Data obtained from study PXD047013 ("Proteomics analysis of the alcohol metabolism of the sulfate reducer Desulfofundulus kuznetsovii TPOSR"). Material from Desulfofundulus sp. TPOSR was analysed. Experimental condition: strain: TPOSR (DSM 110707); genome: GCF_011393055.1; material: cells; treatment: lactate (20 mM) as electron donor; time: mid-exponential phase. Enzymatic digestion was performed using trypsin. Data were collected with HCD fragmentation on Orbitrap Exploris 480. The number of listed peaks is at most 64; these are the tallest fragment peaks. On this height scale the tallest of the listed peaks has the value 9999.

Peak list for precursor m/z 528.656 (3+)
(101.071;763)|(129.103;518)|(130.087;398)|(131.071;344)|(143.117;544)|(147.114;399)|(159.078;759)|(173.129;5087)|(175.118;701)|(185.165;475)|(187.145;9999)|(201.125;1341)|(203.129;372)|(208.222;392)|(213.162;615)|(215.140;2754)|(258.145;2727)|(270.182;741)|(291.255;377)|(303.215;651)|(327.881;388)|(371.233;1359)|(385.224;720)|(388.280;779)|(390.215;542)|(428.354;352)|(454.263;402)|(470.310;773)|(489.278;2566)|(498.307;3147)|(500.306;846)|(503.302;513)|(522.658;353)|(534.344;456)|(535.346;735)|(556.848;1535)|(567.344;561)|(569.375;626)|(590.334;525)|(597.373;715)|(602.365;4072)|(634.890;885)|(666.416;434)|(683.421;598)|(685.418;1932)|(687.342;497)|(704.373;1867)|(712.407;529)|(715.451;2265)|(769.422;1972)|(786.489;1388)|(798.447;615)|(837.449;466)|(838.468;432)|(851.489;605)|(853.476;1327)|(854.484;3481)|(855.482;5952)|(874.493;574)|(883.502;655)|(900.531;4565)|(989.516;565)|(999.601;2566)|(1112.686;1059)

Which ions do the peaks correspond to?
{"159.078": "int(TG)", "175.118": "y1", "185.165": "int(VL-CO)", "187.145": "a2", "213.162": "int(VL)", "215.140": "b2", "258.145": "int(EK)", "270.182": "int(GVL)", "303.215": "y2", "371.233": "int(LTGV)", "454.263": "b5-H2O", "489.278": "y4", "500.306": "y9 2+", "522.658": "p-H2O 3+", "556.848": "y10 2+", "567.344": "b6-H2O", "597.373": "y11-H2O 2+", "602.365": "y5", "634.890": "y12 2+", "666.416": "b7-H2O", "685.418": "y13 2+", "715.451": "y6", "786.489": "y7", "883.502": "y8-NH3", "900.531": "y8", "999.601": "y9", "1112.686": "y10"}

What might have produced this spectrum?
{"TLTGVLVNAIIGEKR": 0.99}
Likely also present: RDILVDGLNSLGWK/3 at m/z 529.30, with y1 147.114, b3 385.224, y3 390.215, b4 498.307, y4 503.302, y5 590.334, y6 704.373, b6 712.407, b7 769.422, y9 989.516